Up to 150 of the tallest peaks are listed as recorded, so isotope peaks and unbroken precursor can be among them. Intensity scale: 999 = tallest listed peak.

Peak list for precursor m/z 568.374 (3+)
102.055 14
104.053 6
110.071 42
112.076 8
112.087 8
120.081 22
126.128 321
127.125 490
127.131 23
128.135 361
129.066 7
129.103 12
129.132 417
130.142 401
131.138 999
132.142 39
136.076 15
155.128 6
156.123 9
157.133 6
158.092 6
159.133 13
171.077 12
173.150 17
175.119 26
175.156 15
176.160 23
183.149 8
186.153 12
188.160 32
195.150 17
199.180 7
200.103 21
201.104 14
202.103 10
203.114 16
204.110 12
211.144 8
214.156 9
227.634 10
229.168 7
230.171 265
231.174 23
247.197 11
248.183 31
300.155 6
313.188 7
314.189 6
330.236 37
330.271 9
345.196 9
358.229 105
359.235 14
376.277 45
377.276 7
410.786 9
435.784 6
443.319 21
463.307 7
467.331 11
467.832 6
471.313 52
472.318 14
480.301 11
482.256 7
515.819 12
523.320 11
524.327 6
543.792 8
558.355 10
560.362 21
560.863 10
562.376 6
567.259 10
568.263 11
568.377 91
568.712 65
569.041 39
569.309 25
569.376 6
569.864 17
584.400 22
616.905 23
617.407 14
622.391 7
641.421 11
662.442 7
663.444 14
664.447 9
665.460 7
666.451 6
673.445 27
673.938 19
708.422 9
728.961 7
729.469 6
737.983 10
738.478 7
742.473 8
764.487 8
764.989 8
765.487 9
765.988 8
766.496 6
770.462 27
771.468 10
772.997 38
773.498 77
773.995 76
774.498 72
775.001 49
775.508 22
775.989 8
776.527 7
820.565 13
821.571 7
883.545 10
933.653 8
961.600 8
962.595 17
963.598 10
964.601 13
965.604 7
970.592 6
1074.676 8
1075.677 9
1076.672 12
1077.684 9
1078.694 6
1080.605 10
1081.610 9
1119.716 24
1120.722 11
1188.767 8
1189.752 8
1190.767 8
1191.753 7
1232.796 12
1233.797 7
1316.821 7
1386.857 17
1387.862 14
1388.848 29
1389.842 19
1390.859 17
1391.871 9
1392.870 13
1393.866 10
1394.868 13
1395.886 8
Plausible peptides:
1. (tmt)-QIIGEISK(tmt)K(tmt): 0.99
Chemical formula: C69[13C]12H142N15[15N]3O20
Monoisotopic mass: 1702.0961 Da
Neutral mass: 1702.100 Da
Residues the ladder does not order: S7-K8
Peak labels: 102.055: E immonium | 126.128: reporter | 127.125: reporter | 127.131: reporter | 128.135: reporter | 129.132: reporter | 130.142: reporter | 131.138: reporter | 132.142: reporter iso1 | 230.171: tag ion | 231.174: tag ion iso1 | 300.155: IGE internal | 330.236: a1 | 358.229: b1 | 359.235: b1 iso1 | 376.277: y1 | 377.276: y1 iso1 | 410.786: y3²⁺ | 443.319: a2 | 467.331: y4²⁺ | 467.832: y4²⁺ iso1 | 471.313: b2 | 472.318: b2 iso1 | 560.362: y6²⁺ | 560.863: y6²⁺ iso1 | 562.376: p-H2O³⁺ | 568.377: p³⁺ | 568.712: p³⁺ iso1 | 569.041: p³⁺ iso2 | 569.376: p³⁺ iso3 | 584.400: b3 | 616.905: y7²⁺ | 617.407: y7²⁺ iso1 | 641.421: b4 | 673.445: y8²⁺ | 770.462: b5 | 771.468: b5 iso1 | 820.565: y3 | 821.571: y3 iso1 | 883.545: b6 | 933.653: y4 | 1119.716: y6 | 1120.722: y6 iso1 | 1232.796: y7 | 1233.797: y7 iso1

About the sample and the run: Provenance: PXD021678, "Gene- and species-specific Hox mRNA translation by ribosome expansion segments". The biological source of the sample is Mus musculus. 4xS1m aptamer RNA affinity pulldown from cryomilled lysates, RNase A elution, reduction/alkylation, trypsin digestion, C18 desalting, TMT 6plex labelling; nano-UPLC C18 180 min gradient, Orbitrap Elite data-dependent top-15 HCD. Sample conditions: strain: C3H/10T1/2; material: cell lysate; extract: 4xS1m aptamer RNA pulldown, RNase A eluate. Protein digestion was performed with trypsin. Precursors were fragmented using HCD; instrument: LTQ Orbitrap Elite.